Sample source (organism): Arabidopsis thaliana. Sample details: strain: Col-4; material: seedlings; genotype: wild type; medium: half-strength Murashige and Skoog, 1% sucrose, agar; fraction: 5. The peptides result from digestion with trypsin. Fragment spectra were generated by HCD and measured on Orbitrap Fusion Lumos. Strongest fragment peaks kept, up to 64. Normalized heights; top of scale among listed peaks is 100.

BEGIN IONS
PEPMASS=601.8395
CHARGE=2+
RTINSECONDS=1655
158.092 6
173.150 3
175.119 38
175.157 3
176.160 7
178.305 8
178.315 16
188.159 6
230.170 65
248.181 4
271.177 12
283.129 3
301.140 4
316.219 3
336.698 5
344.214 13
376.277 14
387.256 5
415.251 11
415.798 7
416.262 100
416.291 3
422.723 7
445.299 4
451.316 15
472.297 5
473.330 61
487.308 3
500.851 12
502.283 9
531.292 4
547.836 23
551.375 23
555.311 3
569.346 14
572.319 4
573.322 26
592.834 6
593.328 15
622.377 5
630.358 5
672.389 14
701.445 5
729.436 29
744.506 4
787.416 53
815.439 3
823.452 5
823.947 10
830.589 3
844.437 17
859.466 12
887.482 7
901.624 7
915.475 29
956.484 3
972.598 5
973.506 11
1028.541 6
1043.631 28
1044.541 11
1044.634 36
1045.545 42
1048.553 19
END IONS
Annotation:
y1 175.119
y4 416.262
y5 531.292
y6 630.358
y9 859.466
b1 344.214
b2 415.251
b3 502.283
b4 573.322
b5 672.389
b6 787.416
b7 844.437
b8 915.475
y1-NH3 158.092
y2-NH3 271.177
b4-H2O 555.311
a1 316.219
a2 387.256
a8 887.482
prec-H2O²⁺ 592.834
prec-NH3²⁺ 593.328
intact tag 230.170
Possible sequences:
  (tmt)-NASAVDGAIR - 0.99
Mods: a TMT 6/10/11-plex tag on the N-terminus | Molecular formula: C47[13C]4H88N15[15N]O17 | Precursor mass error: +2.2 ppm | Cleavages seen: 9 of 9 | Species: Arabidopsis thaliana | Order not shown by the fragments: none